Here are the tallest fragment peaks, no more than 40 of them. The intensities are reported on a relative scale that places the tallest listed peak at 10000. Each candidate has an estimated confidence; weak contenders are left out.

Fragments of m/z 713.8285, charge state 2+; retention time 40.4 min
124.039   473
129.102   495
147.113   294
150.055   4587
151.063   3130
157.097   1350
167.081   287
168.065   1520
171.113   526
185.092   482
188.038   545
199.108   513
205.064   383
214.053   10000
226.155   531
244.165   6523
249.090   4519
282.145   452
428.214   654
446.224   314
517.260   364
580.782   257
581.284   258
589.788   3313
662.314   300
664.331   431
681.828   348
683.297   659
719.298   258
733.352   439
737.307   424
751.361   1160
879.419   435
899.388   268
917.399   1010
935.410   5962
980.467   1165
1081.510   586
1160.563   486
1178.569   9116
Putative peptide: TM[Oxidation]PTTQSFASDPK
Certainty: 99%
Could also be: none
PTMs: oxidation on M2
Precursor mass error: -1.5 ppm
Matched intensity: 52%
Taxon: Homo sapiens
Precursor neutral mass: 1425.642 Da
Peak annotations: 147.113 (y1), 244.165 (y2), 446.224 (y4), 517.260 (y5), 664.331 (y6), 751.361 (y7), 879.419 (y8), 980.467 (y9), 1081.510 (y10), 1178.569 (y11), 589.788 (y11 2+), 249.090 (b2), 129.102 (y1-H2O), 226.155 (y2-H2O), 428.214 (y4-H2O), 733.352 (y7-H2O), 1160.563 (y11-H2O), 580.782 (y11-H2O 2+), 185.092 (b2-CH4SO), 282.145 (b3-CH4SO), 681.828 (p-CH4SO 2+), 171.113 (int. PT-CO), 199.108 (int. PT), 662.314 (int. PTTQSF), 581.284 (y11-H2O 2+ isotope)

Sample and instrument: The biological material was derived from Homo sapiens. Triple SILAC Kit225 lysates combined, anti-pTyr (4G10, p-Tyr-100) immunoprecipitation, SDS-PAGE slices, in-gel trypsin digestion, optional TiO2 phosphopeptide enrichment; nano-LC C18 140-min gradient, Q Exactive DDA HCD. Peptides were produced with trypsin as the protease. The fragments were produced by HCD.